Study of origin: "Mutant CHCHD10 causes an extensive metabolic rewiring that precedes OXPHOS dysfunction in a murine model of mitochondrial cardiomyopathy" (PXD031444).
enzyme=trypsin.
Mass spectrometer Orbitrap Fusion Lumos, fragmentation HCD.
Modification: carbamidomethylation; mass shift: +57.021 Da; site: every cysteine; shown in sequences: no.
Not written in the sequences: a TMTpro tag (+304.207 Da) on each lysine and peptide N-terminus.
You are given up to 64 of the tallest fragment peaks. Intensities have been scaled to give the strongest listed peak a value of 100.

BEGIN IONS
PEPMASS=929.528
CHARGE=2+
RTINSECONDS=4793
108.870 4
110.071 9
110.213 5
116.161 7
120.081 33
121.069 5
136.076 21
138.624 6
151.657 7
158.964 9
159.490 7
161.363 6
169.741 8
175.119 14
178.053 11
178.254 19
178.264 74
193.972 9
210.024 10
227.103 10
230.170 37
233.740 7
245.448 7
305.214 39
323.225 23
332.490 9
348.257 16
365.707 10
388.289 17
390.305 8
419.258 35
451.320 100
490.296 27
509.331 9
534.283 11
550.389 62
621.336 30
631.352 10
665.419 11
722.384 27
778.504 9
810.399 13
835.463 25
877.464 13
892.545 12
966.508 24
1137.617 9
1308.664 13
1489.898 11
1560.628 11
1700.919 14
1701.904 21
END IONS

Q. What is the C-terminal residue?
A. Lysine (K)

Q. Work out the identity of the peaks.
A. 305.214 (cleaved tag), 419.258 (b1+), 451.320 (y1+), 490.296 (b2+), 550.389 (y2+), 621.336 (b3+), 665.419 (y3+), 722.384 (b4+), 778.504 (y4+), 835.463 (b5+), 892.545 (y5+), 966.508 (b6+), 1308.664 (b9+)

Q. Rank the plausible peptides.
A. NAMTLMNLDVK, very high, 99%